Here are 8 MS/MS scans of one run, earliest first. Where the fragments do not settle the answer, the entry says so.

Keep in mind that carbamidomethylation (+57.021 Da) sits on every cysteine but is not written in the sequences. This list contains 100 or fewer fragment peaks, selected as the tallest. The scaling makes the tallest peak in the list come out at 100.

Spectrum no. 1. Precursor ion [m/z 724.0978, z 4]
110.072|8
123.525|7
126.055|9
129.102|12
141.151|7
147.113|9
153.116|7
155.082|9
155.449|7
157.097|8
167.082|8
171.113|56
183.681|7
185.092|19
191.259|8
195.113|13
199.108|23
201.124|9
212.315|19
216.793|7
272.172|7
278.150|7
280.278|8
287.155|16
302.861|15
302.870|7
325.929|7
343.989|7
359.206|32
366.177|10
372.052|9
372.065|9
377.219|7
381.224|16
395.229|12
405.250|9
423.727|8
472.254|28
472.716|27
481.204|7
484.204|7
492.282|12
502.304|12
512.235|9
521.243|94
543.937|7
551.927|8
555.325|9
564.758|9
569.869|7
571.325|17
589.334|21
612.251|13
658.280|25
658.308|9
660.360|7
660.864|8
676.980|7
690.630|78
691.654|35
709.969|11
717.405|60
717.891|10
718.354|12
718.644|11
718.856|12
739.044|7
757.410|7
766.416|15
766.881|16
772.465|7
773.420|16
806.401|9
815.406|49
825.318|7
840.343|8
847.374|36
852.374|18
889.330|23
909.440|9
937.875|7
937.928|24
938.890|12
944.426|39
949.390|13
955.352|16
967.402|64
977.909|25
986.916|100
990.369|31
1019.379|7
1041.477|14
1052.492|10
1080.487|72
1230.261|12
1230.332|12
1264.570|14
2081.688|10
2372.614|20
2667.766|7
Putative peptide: EVHDELEDLPSPPPPLSPPPTTS(+79.97)PHK
Estimated confidence: likely, 70%
Also possible: EVHDELEDLPSPPPPLSPPPTT(+79.97)SPHK - long shot, 15%; EVHDELEDLPSPPPPLSPPPT(+79.97)TSPHK - long shot, 10%
Interpreted peaks for the leading candidate: 110.072 [imm(H)] | 129.102 [y1-18] | 147.113 [y1] | 201.124 [a2] | 366.177 [b3] | 381.224 [y3] | 395.229 [internal LPSP] | 405.250 [internal PPPL] | 423.727 [y8-98(2+)] | 472.254 [y9-98(2+)] | 472.716 [y8(2+)] | 481.204 [b4] | 484.204 [b8(2+)] | 492.282 [internal PPPLS] | 502.304 [internal PPPPL] | 512.235 [y9-18(2+)] | 521.243 [y9(2+)] | 543.937 [y15(3+)] | 564.758 [y10(2+)] | 589.334 [internal PPPPLS] | 717.891 [y14-98(2+)] | 718.354 [y13(2+)] | 718.856 [y13(2+) M+1] | 766.416 [y15-98(2+)] | 766.881 [y14(2+)] | 806.401 [y15-18(2+)] | 815.406 [y15(2+)] | 847.374 [y7] | 852.374 [b7] | 944.426 [y8] | 949.390 [b8-18] | 967.402 [b8] | 1041.477 [y9] | 1052.492 [a9] | 1080.487 [b9] | 1264.570 [b11]

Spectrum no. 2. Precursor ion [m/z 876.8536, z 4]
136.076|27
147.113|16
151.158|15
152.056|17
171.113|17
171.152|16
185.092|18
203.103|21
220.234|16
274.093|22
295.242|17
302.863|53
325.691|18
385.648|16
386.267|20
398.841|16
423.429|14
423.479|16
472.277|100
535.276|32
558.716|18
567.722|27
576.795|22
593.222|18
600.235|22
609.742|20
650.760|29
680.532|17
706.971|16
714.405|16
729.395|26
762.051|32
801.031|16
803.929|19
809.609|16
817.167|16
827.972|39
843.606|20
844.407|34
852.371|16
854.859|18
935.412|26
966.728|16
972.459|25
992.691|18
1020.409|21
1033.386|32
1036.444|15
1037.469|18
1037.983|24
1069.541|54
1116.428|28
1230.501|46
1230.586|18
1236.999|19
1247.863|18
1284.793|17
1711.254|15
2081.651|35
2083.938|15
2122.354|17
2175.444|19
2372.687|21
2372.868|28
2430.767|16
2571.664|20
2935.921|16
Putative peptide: GPAES(+79.97)PDEGITTTEGEGECEQT(+79.97)PEELEPVEK
Estimated confidence: very likely, 85%
Also possible: none
Calculated monoisotopic mass: 3503.3736 Da
Interpreted peaks: 147.113 [y1] | 472.277 [y4] | 535.276 [y9(2+)] | 576.795 [y10-98(2+)] | 714.405 [y6] | 935.412 [b10-98] | 1020.409 [y17(2+)] | 1033.386 [b10] | 1069.541 [y9] | 1116.428 [b11-18]

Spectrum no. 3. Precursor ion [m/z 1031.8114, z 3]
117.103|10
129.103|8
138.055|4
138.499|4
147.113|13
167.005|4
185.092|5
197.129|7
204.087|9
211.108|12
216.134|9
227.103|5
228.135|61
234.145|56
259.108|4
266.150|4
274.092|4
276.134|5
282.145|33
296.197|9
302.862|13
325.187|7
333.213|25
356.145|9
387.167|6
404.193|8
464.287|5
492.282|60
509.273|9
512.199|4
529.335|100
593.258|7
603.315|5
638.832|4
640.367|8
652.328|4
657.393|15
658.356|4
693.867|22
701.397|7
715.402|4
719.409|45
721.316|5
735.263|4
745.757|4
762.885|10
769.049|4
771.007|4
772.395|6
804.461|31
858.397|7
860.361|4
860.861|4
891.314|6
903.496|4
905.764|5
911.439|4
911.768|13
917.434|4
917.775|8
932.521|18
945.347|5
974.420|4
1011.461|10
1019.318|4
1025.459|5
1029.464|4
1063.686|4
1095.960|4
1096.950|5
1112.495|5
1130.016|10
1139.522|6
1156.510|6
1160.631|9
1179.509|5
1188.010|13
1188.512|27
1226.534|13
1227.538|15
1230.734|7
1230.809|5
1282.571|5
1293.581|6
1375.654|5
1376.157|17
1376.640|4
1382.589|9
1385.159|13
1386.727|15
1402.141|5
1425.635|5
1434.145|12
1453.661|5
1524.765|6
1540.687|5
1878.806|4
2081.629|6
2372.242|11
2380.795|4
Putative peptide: VQPPSPLPSSM(+15.99)DSNSS(+79.97)PEEVQFQPVVSK
Estimated confidence: very likely, 85%
Also possible: VQPPSPLPSSM(+15.99)DSNS(+79.97)SPEEVQFQPVVSK - long shot, 10%
Calculated monoisotopic mass: 3092.4050 Da
Interpreted peaks for the leading candidate: 129.103 [y1-18] | 147.113 [y1] | 185.092 [internal PS] | 197.129 [internal PV] | 211.108 [b2-17] | 216.134 [y2-18] | 227.103 [internal PE] | 228.135 [b2] | 234.145 [y2] | 276.134 [internal QF] | 282.145 [internal PPS] | 296.197 [internal PVV] | 325.187 [b3] | 333.213 [y3] | 356.145 [internal PEE] | 404.193 [internal QFQ] | 492.282 [internal PPSPL] | 509.273 [b5] | 529.335 [y5] | 640.367 [y6-17] | 657.393 [y6] | 693.867 [y12(2+)] | 701.397 [b7-18] | 719.409 [b7] | 804.461 [y7] | 903.496 [b9] | 932.521 [y8] | 1095.960 [y19(2+)] | 1160.631 [y10] | 1188.010 [y21(2+)] | 1188.512 [y21(2+) M+1] | 1386.727 [y12] | 1453.661 [b14] | 1540.687 [b15]

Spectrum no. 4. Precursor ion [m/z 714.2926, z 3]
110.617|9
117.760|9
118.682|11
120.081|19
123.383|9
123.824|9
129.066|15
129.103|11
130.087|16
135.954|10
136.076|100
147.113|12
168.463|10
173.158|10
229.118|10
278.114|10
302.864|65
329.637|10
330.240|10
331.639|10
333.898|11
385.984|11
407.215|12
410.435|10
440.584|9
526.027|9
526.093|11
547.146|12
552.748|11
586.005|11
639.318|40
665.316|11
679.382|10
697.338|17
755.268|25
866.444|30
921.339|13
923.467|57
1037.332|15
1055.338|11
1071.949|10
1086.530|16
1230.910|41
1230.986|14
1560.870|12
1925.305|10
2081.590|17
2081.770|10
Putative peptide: GASS(+79.97)PDM(+15.99)EPSYGGGLFDMVK
Estimated confidence: likely, 70%
Also possible: GAS(+79.97)SPDM(+15.99)EPSYGGGLFDMVK - long shot, 15%
Interpreted peaks for the leading candidate: 120.081 [imm(F)] | 129.066 [b2] | 129.103 [y1-18] | 130.087 [y1-17] | 136.076 [imm(Y)] | 147.113 [y1] | 278.114 [internal YGG] | 639.318 [y5] | 866.444 [y8] | 923.467 [y9] | 1037.332 [b10-18] | 1055.338 [b10] | 1086.530 [y10]

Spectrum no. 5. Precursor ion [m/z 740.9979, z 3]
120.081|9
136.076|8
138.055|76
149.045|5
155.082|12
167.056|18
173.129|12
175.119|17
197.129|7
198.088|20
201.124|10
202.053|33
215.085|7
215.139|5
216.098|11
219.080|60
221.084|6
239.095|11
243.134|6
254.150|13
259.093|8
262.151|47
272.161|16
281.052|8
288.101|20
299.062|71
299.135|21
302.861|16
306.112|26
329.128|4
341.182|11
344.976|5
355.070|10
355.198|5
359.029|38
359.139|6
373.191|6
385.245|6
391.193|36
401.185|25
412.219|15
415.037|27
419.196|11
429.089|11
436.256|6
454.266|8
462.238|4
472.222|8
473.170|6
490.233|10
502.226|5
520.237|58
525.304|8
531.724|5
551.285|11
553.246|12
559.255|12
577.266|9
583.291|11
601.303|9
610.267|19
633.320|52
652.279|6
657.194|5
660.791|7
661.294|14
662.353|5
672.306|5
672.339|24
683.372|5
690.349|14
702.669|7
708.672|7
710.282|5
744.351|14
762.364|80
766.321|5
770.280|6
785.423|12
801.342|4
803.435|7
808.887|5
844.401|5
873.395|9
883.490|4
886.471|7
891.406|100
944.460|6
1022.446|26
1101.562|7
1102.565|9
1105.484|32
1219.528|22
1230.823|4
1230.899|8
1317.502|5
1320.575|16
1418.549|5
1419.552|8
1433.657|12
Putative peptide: AM(+15.99)SIASILTNT(+79.97)MEELEESR
Estimated confidence: near certain, 99%
Also possible: none
Calculated monoisotopic mass: 2219.9691 Da
Interpreted peaks: 155.082 [b2-64] | 173.129 [internal SI-28] | 175.119 [y1] | 197.129 [internal LT-18] | 198.088 [internal TN-18] | 201.124 [internal SI] | 215.139 [internal LT] | 216.098 [internal TN] | 219.080 [b2] | 243.134 [internal EL] | 254.150 [internal SIA-18] | 259.093 [internal EE] | 262.151 [y2] | 272.161 [internal SIA] | 288.101 [b3-18] | 306.112 [b3] | 355.198 [b4-64] | 385.245 [internal IASI] | 391.193 [y3] | 401.185 [b4-18] | 419.196 [b4] | 462.238 [a5] | 472.222 [b5-18] | 490.233 [b5] | 502.226 [y4-18] | 520.237 [y4] | 553.246 [y9-98(2+)] | 559.255 [b6-18] | 577.266 [b6] | 610.267 [y10-98(2+)] | 633.320 [y5] | 660.791 [y11-98(2+)] | 662.353 [a7] | 672.339 [b7-18] | 690.349 [b7] | 744.351 [y6-18] | 762.364 [y6] | 766.321 [y12(2+)] | 785.423 [b8-18] | 803.435 [b8] | 873.395 [y7-18] | 886.471 [b9-18] | 891.406 [y7] | 1022.446 [y8] | 1101.562 [b11-98] | 1102.565 [b11-98 M+1] | 1105.484 [y9-98] | 1219.528 [y10-98] | 1317.502 [y10] | 1320.575 [y11-98] | 1418.549 [y11] | 1419.552 [y11 M+1] | 1433.657 [y12-98]

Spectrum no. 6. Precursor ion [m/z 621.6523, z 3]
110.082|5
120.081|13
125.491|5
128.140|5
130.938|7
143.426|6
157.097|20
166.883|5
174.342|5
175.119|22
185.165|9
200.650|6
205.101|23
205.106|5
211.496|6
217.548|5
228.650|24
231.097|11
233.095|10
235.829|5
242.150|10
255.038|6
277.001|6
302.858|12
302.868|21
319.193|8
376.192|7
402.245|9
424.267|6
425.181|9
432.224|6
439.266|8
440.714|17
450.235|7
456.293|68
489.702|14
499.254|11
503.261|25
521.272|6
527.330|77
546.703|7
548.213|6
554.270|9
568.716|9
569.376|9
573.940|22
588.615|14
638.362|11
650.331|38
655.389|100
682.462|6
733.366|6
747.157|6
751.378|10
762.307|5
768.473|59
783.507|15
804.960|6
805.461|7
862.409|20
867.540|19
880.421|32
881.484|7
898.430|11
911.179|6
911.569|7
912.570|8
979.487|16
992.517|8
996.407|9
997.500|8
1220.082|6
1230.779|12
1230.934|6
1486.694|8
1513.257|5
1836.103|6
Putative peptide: SS(+79.97)PPVAFTEVLQAPAIR
Estimated confidence: likely, 75%
Also possible: S(+79.97)SPPVAFTEVLQAPAIR - long shot, 25%
Interpreted peaks for the leading candidate: 120.081 [imm(F)] | 175.119 [y1] | 228.650 [y4(2+)] | 231.097 [internal TE] | 242.150 [internal LQ] | 255.038 [b2] | 439.266 [y4-17] | 450.235 [b5-98] | 456.293 [y4] | 521.272 [b6-98] | 527.330 [y5] | 548.213 [b5] | 638.362 [y6-17] | 655.389 [y6] | 768.473 [y7] | 804.960 [y15(2+)] | 805.461 [y15(2+) M+1] | 867.540 [y8] | 898.430 [b9-98] | 996.407 [b9] | 997.500 [b10-98] | 1486.694 [b14-18]

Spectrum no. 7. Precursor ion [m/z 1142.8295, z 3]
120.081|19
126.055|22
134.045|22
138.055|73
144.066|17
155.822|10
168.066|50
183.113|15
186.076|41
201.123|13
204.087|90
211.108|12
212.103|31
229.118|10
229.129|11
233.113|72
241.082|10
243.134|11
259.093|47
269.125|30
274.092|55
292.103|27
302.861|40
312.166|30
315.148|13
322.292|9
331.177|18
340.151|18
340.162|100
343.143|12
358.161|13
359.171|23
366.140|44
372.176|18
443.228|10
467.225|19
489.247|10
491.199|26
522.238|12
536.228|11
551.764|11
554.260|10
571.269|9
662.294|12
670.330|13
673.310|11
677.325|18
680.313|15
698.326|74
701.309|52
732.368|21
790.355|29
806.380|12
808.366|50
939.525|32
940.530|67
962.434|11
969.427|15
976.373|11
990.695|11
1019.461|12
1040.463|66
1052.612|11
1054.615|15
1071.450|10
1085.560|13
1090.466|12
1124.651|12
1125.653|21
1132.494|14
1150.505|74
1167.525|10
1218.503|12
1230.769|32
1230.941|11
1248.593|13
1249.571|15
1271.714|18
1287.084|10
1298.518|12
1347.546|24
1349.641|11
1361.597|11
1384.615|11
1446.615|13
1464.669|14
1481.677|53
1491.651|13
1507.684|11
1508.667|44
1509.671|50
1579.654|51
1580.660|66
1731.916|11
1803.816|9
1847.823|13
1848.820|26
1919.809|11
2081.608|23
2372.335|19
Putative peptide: LYQSAGGMPGGMPGGFPGGGAPPSGGASS(+79.97)GPTIEEVD
Estimated confidence: toss-up, 40%
Also possible: LYQSAGGMPGGMPGGFPGGGAPPSGGAS(+79.97)SGPTIEEVD - long shot, 30%; LYQSAGGMPGGMPGGFPGGGAPPSGGASSGPT(+79.97)IEEVD - long shot, 15%
Interpreted peaks for the leading candidate: 120.081 [imm(F)] | 134.045 [y1] | 212.103 [internal PGG] | 233.113 [y2] | 269.125 [internal PGGG] | 340.151 [internal EEV-18] | 340.162 [internal PGGGA] | 343.143 [internal GGMP] | 358.161 [internal EEV] | 359.171 [internal PGGF] | 372.176 [internal IEE] | 467.225 [internal PPSGGA] | 491.199 [y4] | 677.325 [b7] | 790.355 [b8-18] | 808.366 [b8] | 962.434 [b10] | 1019.461 [b11] | 1132.494 [b12-18] | 1150.505 [b12] | 1298.518 [y13] | 1361.597 [b15] | 1384.615 [y15-98] | 1481.677 [y16-98] | 1491.651 [b16-17] | 1508.667 [b16] | 1509.671 [b16 M+1] | 1579.654 [y16] | 1580.660 [y16 M+1] | 1847.823 [b21] | 1848.820 [b21 M+1]

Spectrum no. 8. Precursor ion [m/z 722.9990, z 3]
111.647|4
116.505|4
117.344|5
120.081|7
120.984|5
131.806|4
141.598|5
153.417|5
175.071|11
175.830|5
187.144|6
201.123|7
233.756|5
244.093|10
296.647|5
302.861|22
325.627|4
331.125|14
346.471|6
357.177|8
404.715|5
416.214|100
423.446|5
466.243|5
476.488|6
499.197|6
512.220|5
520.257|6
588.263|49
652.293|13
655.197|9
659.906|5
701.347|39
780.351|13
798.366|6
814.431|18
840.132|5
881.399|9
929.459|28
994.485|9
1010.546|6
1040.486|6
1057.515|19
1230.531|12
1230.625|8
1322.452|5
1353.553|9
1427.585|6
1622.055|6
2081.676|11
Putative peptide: SSSS(+79.97)PELQTLQDILGDPGDK
Estimated confidence: toss-up, 50%
Also possible: S(+79.97)SSSPELQTLQDILGDPGDK - long shot, 25%; SSS(+79.97)SPELQTLQDILGDPGDK - long shot, 20%
Interpreted peaks for the leading candidate: 175.071 [b2] | 244.093 [b3-18] | 331.125 [b4-98] | 357.177 [internal LQD] | 416.214 [y4] | 520.257 [y10-18(2+)] | 588.263 [y6] | 655.197 [b6] | 701.347 [y7] | 798.366 [b8-98] | 814.431 [y8] | 929.459 [y9] | 1040.486 [y19(2+)] | 1057.515 [y10] | 1353.553 [b12]

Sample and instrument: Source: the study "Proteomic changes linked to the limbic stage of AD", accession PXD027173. Species of origin: Homo sapiens. The sample: material: brain tissue, entorhinal cortex; clinical group: Alzheimer's disease (Braak stage III-IV); extract: Fe(III)-IMAC phosphopeptide enrichment. Digestion of the proteins employed trypsin. The fragmentation method was HCD, and the measurements were made on Q Exactive HF.